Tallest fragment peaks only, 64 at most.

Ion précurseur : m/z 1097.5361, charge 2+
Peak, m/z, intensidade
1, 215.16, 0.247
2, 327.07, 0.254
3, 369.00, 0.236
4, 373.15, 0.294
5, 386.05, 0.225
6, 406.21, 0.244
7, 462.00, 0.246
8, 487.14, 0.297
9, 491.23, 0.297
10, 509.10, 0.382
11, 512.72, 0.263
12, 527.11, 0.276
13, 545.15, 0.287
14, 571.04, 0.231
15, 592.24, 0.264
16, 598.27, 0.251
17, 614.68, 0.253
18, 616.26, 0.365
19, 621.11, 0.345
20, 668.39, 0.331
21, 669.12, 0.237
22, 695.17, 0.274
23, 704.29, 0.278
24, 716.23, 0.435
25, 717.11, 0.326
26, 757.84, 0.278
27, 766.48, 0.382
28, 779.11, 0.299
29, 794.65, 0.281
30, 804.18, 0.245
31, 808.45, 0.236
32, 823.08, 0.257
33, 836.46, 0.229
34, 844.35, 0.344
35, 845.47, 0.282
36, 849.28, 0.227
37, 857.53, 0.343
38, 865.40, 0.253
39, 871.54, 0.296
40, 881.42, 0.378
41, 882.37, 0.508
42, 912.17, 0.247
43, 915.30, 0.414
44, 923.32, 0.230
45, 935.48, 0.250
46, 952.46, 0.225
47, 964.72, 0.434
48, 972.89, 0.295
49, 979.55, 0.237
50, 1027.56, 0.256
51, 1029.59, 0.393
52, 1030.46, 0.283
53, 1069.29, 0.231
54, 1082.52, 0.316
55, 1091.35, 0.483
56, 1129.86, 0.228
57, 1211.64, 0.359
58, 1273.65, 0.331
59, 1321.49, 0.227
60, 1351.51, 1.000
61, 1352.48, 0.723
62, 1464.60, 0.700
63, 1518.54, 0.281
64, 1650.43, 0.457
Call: ANLSGTWLGTYWQQTNPTR
Reliability: 99%
PTMs: none
Formula: C98H144N28O30
Calculated monoisotopic mass: 2193.0603 Da
Error: -1.2 ppm
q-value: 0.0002
Source protein: Uncharacterized protein (Tery_2754, Q110Y7)
Protein positions: 2-20
Protein's organism: Trichodesmium erythraeum
Observed mass: 2193.058 Da
Ion assignments: 369.00: b4-NH3 | 373.15: y3 | 386.05: b4 | 487.14: y4 | 527.11: b6-NH3 | 716.23: y6 | 844.35: y7 | 882.37: b9-H2O | 1351.51: y11 | 1352.48: y11 M+1 | 1464.60: y12

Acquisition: Organism: Trichodesmium erythraeum IMS101. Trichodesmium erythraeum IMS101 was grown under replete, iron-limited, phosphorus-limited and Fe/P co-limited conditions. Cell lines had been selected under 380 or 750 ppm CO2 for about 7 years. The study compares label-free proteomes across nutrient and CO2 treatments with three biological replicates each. Recorded for this sample: strain: IMS101. The protease used was trypsin. Instrument | Orbitrap Fusion. Expect fragment mass errors of up to 0.5 m/z.